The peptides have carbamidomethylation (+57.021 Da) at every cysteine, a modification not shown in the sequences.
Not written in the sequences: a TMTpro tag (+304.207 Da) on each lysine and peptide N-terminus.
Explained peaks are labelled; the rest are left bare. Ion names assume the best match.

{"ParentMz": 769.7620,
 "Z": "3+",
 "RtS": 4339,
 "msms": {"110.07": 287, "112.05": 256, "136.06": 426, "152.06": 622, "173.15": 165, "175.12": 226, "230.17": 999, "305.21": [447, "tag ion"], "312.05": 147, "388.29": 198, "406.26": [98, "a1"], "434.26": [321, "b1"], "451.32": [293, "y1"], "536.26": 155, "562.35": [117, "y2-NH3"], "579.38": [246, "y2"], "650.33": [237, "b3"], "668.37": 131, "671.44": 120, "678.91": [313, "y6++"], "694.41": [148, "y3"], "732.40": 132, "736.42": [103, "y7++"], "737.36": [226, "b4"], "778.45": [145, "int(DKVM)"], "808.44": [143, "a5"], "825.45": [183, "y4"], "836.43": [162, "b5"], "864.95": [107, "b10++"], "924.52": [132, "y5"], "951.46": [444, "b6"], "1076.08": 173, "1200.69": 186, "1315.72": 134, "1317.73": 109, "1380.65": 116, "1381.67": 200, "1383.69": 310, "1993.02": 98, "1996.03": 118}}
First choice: ESESVDKVMDQK (99%)
Modifications: only the fixed ones | Elemental formula: C80[13C]21H170N18[15N]6O33S | Matched intensity: 42% | Backbone bonds with an ion: 10 of 11 | Source protein: Heterogeneous nuclear ribonucleoprotein D0 (HNRNPD, Q14103) | Location: 147-158 | Protein's organism: Homo sapiens | Residues whose order the peaks leave open: S2-E3

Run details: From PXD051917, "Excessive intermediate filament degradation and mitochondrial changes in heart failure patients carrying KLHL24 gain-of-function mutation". The sample was obtained from Homo sapiens. The digest was prepared with trypsin. Mass spectrometer: Orbitrap Exploris 480. Fragmentation method: HCD.